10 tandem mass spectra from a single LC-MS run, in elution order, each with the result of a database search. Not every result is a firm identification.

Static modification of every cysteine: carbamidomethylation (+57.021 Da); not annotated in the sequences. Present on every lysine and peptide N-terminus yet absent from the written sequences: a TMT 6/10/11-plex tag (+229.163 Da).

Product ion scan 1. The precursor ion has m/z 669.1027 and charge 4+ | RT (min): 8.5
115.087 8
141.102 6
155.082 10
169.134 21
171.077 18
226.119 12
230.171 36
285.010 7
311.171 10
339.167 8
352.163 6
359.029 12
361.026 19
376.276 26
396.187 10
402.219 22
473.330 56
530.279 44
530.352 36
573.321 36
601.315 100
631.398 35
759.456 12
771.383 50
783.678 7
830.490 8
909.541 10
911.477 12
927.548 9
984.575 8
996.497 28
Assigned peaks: 601.315 [b5] | 473.330 [y2] | 771.383 [b7] | 530.279 [b4] | 530.352 [y3] | 230.171 [whole tag] | 573.321 [a5] | 631.398 [y4] | 996.497 [b10] | 376.276 [y1] | 402.219 [b2] | 171.077 [internal-P(+15.99)G] | 759.456 [y6] | 226.119 [internal-PQ] | 909.541 [y8-H2O] | 396.187 [internal-P(+15.99)GPAG] | 155.082 [internal-GP] | 311.171 [internal-GPVG] | 927.548 [y8] | 830.490 [y7] | 339.167 [internal-AP(+15.99)GP] | 984.575 [y9]
Interpretation: GDAGAP(+15.99)GPAGPVGASGPQGPAGATGPK - 0.75

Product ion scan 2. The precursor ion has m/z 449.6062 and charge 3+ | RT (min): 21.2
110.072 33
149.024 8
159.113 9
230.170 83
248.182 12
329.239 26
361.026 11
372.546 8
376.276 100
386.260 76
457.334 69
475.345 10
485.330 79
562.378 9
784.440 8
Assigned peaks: 376.276 [y1] | 230.170 [whole tag] | 485.330 [b3] | 386.260 [b2] | 457.334 [a3] | 329.239 [b1] | 475.345 [y2] | 562.378 [y3] | 784.440 [b6]
Interpretation: VGVPSDSVK as its M+1 isotope - 0.99
Mods: only the fixed ones | Backbone bonds with an ion: 6 of 8 | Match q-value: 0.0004

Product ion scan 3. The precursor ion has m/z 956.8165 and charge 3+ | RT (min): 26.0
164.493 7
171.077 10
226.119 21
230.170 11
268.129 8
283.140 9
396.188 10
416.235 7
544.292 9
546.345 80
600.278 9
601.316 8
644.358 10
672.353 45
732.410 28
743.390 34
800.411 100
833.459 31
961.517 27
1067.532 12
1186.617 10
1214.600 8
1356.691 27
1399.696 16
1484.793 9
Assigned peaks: 800.411 [b7] | 546.345 [y3] | 672.353 [b5] | 743.390 [b6] | 833.459 [y6] | 732.410 [y5] | 961.517 [y8] | 1356.691 [y12] | 226.119 [internal-PQ] | 1399.696 [b13] | 1067.532 [b10] | 230.170 [whole tag] | 644.358 [a5] | 1186.617 [y10] | 171.077 [internal-P(+15.99)G] | 396.188 [internal-P(+15.99)GPQ] | 600.278 [internal-PP(+15.99)GFQG] | 283.140 [internal-GPQ] | 544.292 [b3] | 601.316 [b4] | 268.129 [internal-GPP(+15.99)] | 1214.600 [b11] | 416.235 [b2]
Interpretation: GEQGAAGPP(+15.99)GFQGLP(+15.99)GPQGATGEP(+15.99)GK - 0.70

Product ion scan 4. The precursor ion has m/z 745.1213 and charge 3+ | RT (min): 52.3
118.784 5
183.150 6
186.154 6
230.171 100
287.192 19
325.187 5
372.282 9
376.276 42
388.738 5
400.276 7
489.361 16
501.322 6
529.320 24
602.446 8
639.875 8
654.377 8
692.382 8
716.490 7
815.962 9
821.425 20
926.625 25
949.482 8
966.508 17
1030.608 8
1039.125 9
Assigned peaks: 230.171 [whole tag] | 376.276 [y1] | 926.625 [y6] | 529.320 [b3] | 821.425 [b5] | 287.192 [b1] | 489.361 [y2] | 815.962 [b10^2+] | 372.282 [a2] | 949.482 [b6] | 602.446 [y3] | 692.382 [b4] | 716.490 [y4] | 400.276 [b2] | 501.322 [a3] | 325.187 [internal-PIN]
Interpretation: GIEYEQKPINLIK as its M+1 isotope - 0.99
Mods: only the fixed ones | Backbone bonds with an ion: 11 of 12 | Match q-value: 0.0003

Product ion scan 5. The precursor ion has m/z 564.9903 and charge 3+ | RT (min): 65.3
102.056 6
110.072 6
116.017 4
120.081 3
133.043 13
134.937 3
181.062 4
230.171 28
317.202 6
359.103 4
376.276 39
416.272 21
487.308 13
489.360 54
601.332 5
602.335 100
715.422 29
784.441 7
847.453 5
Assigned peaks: 602.335 [b4] | 489.360 [y2] | 376.276 [y1] | 715.422 [b5] | 230.171 [whole tag] | 416.272 [b2] | 487.308 [b3] | 133.043 [immonium C(cam)] | 102.056 [immonium E] | 317.202 [b1]
Interpretation: SVADLCESILK - 0.99
Mods: only the fixed ones | Backbone bonds with an ion: 7 of 10 | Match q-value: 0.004 | Cleavage: one end was not made by the enzyme

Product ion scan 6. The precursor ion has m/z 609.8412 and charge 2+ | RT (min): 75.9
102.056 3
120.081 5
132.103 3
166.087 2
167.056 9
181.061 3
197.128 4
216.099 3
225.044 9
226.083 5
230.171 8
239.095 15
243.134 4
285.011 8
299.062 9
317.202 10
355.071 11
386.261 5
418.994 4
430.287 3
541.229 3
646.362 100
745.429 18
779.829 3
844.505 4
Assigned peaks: 646.362 [b4] | 745.429 [b5] | 317.202 [b1] | 230.171 [whole tag] | 243.134 [y2-H2O] | 844.505 [b6] | 102.056 [immonium E] | 430.287 [b2] | 132.103 [y1]
Interpretation: SLTDVVNEL - 0.99
Mods: only the fixed ones | Backbone bonds with an ion: 6 of 8 | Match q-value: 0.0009 | Cleavage: one end was not made by the enzyme

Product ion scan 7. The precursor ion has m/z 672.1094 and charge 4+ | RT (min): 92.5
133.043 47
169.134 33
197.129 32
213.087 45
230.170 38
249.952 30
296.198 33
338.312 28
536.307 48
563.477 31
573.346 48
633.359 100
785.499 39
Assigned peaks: 633.359 [y3] | 573.346 [b3] | 536.307 [y2] | 133.043 [immonium C(cam)] | 213.087 [internal-PD] | 785.499 [b5] | 230.170 [whole tag] | 296.198 [internal-PVV] | 169.134 [internal-PV-CO] | 197.129 [internal-PV]
Interpretation: IETVLCPDPVVICPDLPCK as its M+2 isotope - 0.60

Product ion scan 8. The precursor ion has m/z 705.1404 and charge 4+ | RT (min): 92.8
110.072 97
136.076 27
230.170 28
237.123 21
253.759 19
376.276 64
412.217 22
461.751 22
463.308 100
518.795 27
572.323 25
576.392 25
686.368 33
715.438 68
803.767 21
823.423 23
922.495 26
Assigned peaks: 463.308 [y2] | 110.072 [immonium H] | 376.276 [y1] | 686.368 [b5] | 230.170 [whole tag] | 136.076 [immonium Y] | 922.495 [b7] | 576.392 [y3] | 572.323 [b4] | 823.423 [b6] | 412.217 [b6^2+] | 461.751 [b7^2+]
Interpretation: VGADNHVLPLDCITIQTYLSK as its M+2 isotope - 0.90
Mods: only the fixed ones | Backbone bonds with an ion: 7 of 20 | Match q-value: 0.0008

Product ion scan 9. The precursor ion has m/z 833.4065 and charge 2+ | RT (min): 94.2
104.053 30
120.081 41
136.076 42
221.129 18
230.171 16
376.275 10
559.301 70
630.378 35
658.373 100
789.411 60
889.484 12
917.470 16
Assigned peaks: 658.373 [b5] | 559.301 [b4] | 789.411 [b6] | 136.076 [immonium Y] | 120.081 [immonium F] | 630.378 [a5] | 104.053 [immonium M] | 230.171 [whole tag] | 917.470 [b7]
Interpretation: AGSNVMQTFTFYA - 0.85
Mods: only the fixed ones | Backbone bonds with an ion: 4 of 12 | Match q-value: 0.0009 | Cleavage: one end was not made by the enzyme

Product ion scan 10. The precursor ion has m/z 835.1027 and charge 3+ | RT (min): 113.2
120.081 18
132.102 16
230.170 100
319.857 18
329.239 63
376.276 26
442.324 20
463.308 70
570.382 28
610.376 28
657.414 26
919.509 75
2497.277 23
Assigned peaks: 230.170 [whole tag] | 919.509 [b7] | 463.308 [y2] | 610.376 [y3] | 570.382 [b4] | 657.414 [b5] | 376.276 [y1] | 120.081 [immonium F]
Interpretation: IGGLSFDTTEQSLEDAFSK - 0.90
Mods: only the fixed ones | Backbone bonds with an ion: 6 of 18 | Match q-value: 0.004 | Cleavage: one end was not made by the enzyme

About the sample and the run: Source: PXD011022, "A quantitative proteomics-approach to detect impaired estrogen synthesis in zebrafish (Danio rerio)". The origin of the sample is Danio rerio. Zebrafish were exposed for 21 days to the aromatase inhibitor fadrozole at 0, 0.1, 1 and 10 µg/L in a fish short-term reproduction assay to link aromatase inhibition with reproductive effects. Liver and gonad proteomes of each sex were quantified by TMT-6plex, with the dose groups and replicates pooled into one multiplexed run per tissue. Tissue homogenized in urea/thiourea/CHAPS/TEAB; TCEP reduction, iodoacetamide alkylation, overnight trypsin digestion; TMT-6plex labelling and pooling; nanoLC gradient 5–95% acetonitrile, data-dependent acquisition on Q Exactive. Conditions of this sample: material: liver; time: 21 days exposure. Digestion of the proteins employed trypsin. For these measurements the instrument was Q Exactive.